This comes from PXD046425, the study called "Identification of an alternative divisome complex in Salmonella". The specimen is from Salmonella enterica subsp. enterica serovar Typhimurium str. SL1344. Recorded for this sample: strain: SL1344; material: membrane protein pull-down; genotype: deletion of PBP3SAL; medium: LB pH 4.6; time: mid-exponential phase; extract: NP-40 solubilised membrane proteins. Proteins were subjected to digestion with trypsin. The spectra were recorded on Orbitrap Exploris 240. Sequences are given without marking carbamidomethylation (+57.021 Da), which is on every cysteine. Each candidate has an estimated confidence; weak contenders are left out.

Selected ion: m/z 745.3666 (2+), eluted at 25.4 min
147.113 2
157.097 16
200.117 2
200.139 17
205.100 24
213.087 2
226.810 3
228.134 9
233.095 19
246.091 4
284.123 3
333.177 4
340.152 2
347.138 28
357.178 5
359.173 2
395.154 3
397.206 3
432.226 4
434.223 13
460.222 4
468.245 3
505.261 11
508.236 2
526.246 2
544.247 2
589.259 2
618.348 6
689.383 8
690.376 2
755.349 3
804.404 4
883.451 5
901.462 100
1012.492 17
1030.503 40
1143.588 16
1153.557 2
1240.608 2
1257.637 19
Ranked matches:
1. TMNIEPDALATGEK	99%
Modifications: none | Elemental formula: C62H104N16O24S | Calculated mass: 1488.7130 Da | Share of listed intensity explained: 91% | Bond coverage: 11 of 13
Fragment assignments: 147.113 [y1], 333.177 [y3], 434.223 [y4], 505.261 [y5], 618.348 [y6], 689.383 [y7], 804.404 [y8], 901.462 [y9], 1030.503 [y10], 1143.588 [y11], 1257.637 [y12], 233.095 [b2], 347.138 [b3], 460.222 [b4], 589.259 [b5], 883.451 [y9-H2O], 1012.492 [y10-H2O], 1240.608 [y12-NH3], 205.100 [a2], 432.226 [a4], 200.139 [internal NI-CO], 213.087 [internal PD], 228.134 [internal NI], 246.091 [internal MN], 284.123 [internal PDA], 357.178 [internal NIE], 359.173 [internal MNI], 397.206 [internal PDAL], 468.245 [internal PDALA]